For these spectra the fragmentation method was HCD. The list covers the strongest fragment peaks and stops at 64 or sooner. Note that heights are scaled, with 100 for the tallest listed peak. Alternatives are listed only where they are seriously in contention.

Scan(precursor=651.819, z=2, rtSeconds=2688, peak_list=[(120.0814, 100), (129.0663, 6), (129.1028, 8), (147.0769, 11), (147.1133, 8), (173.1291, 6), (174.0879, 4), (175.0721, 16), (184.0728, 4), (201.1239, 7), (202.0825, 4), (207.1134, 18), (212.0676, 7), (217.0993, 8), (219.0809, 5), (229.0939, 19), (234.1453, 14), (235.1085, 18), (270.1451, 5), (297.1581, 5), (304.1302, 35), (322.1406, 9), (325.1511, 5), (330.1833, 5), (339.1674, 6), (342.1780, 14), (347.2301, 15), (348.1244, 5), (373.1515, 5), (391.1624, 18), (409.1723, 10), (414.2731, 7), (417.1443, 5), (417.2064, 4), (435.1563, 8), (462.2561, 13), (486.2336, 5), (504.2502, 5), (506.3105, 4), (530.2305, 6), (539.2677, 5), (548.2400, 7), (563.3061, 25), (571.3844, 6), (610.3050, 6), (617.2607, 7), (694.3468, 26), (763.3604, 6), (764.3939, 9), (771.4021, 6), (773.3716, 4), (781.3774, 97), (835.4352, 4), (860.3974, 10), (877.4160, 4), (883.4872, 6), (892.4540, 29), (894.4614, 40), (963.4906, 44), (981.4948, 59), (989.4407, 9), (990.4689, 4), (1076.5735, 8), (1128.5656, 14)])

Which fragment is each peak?
147.1133 -> y1 +K; 234.1453 -> y2 +S; 347.2301 -> y3 +L; 462.2561 -> y4 +D; 563.3061 -> y5 +T; 694.3468 -> y6 +M; 781.3774 -> y7 +S; 894.4614 -> y8 +L; 981.4948 -> y9 +S; 1128.5656 -> y10 +F; 175.0721 -> b2 +SS; 322.1406 -> b3 +F; 409.1723 -> b4 +S; 129.1028 -> y1-H2O; 339.1674 -> y6-NH3(2+); 763.3604 -> y7-H2O; 963.4906 -> y9-H2O; 304.1302 -> b3-H2O; 391.1624 -> b4-H2O; 504.2502 -> b5-H2O; 147.0769 -> a2; 173.1291 -> int(SL-CO); 201.1239 -> int(SL); 207.1134 -> int(SF-CO); 217.0993 -> int(SF-H2O); 219.0809 -> int(SM); 235.1085 -> int(SF); 348.1244 -> int(MTD); 435.1563 -> int(SMTD); 120.0814 -> imm F

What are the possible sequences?
SSFSLSMTDLSK, secure, 99%

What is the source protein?
Kinesin-like protein KIF16B (KIF16B, Q96L93), residues 570 to 581.

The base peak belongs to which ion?
The signal at m/z 120.0814 is annotated imm F: the immonium ion of phenylalanine.